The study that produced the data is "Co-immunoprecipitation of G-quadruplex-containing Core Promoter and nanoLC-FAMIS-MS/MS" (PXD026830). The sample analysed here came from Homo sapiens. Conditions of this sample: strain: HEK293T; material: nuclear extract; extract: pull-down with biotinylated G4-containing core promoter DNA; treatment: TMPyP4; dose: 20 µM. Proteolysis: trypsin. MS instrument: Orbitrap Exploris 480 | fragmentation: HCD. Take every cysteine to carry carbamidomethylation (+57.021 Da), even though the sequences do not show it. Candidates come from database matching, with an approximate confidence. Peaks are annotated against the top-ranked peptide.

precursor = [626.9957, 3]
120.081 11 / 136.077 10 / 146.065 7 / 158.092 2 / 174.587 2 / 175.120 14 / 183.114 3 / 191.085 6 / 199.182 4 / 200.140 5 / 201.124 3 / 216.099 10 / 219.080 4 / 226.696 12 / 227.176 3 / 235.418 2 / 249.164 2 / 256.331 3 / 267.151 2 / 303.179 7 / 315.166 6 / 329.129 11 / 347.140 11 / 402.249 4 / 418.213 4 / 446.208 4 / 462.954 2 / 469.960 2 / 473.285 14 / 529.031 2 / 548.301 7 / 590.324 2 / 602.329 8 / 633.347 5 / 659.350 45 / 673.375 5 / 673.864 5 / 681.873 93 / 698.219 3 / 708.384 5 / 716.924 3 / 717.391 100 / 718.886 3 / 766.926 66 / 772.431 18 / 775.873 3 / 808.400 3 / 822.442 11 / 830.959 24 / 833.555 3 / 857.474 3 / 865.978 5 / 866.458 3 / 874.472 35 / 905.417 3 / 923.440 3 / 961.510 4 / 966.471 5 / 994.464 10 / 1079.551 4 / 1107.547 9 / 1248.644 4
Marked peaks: no assignments
Peptide: not identified
Measured neutral mass: 1877.965 Da